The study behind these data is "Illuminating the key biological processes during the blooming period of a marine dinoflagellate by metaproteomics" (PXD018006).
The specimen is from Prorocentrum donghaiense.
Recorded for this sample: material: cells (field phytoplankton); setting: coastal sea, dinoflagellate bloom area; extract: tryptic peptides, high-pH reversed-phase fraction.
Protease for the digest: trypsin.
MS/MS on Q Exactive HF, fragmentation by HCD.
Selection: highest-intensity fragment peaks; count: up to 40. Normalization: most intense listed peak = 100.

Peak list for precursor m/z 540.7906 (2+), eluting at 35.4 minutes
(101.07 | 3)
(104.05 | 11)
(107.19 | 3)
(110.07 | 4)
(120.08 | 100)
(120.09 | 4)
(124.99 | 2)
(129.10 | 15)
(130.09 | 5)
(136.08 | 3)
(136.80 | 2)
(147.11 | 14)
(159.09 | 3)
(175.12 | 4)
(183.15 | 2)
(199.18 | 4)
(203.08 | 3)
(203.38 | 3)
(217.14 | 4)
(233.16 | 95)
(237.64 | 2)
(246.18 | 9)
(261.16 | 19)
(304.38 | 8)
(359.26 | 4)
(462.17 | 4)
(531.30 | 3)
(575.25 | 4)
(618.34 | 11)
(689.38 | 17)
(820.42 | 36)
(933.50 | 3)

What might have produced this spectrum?
FIMASGDLVK
Assignment confidence: secure, 99%

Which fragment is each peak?
* 104.05 = immonium M
* 120.08 = immonium F
* 129.10 = y1-H2O
* 130.09 = y1-NH3
* 147.11 = y1
* 203.08 = int MA
* 233.16 = a2
* 246.18 = y2
* 261.16 = b2
* 359.26 = y3
* 531.30 = y5
* 618.34 = y6
* 689.38 = y7
* 820.42 = y8
* 933.50 = y9

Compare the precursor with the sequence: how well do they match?
The computed m/z is 540.7915; the error is therefore -1.7 ppm.

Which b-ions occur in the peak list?
b2.

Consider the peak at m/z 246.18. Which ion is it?
The identity of the m/z 246.18 peak is y2: the last 2 residues (VK), charge 1+.

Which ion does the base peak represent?
The ion immonium F accounts for m/z 120.08: the immonium ion of phenylalanine.